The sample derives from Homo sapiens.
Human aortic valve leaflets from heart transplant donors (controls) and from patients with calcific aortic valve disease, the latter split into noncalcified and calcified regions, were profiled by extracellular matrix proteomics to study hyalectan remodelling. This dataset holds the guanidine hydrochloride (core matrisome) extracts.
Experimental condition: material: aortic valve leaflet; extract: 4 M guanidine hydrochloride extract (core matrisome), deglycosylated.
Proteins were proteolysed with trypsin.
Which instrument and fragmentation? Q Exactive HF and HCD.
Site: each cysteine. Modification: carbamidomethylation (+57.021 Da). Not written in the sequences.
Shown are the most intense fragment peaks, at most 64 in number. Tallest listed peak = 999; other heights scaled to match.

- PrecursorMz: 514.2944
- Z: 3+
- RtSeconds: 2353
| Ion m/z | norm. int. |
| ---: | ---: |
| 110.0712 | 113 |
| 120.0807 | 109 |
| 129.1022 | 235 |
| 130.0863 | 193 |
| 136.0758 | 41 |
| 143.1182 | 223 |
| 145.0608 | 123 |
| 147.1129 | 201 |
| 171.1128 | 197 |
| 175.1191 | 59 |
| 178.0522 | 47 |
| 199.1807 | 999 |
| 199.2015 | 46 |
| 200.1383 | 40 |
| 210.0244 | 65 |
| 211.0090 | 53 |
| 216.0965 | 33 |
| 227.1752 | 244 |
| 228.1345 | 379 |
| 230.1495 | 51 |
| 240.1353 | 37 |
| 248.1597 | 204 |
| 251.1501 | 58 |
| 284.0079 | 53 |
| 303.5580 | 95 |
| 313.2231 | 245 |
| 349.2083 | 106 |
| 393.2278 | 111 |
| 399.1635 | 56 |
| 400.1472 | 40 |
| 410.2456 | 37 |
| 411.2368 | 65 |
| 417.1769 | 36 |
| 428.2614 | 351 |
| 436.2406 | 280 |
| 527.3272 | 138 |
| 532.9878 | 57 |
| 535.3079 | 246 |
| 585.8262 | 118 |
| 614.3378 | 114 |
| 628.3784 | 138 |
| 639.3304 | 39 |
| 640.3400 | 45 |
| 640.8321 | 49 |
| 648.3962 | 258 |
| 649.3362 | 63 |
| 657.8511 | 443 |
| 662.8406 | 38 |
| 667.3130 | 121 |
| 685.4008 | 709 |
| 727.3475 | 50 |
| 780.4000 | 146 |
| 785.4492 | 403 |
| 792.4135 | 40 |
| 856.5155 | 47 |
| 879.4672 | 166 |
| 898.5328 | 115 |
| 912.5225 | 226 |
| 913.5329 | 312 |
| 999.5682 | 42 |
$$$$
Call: LLSGGNTLHLVSTTK
Match confidence: confident
Other candidates: nothing close
Modified residues: none
Chemical formula: C67H117N19O22
Calculated mass: 1539.8621 Da
Precursor error: -0.4 ppm
Intensity explained: 50%
Backbone bonds with an ion: 11 of 14
Source protein: Apolipoprotein B-100 (APOB, P04114)
Taxon: Homo sapiens
Order not fixed by the main ion series: G5-T7
Interpreted peaks: 147.1129 is y1 | 248.1597 is y2 | 349.2083 is y3 | 436.2406 is y4 | 535.3079 is y5 | 648.3962 is y6 | 785.4492 is y7 | 393.2278 is y7^2 | 898.5328 is y8 | 585.8262 is y11^2 | 614.3378 is y12^2 | 657.8511 is y13^2 | 227.1752 is b2 | 129.1022 is y1-H2O | 130.0863 is y1-NH3 | 230.1495 is y2-H2O | 649.3362 is y13-NH3^2 | 199.1807 is a2 | 145.0608 is int(SG) | 216.0965 is int(NT) | 251.1501 is int(LH) | 110.0712 is imm(H)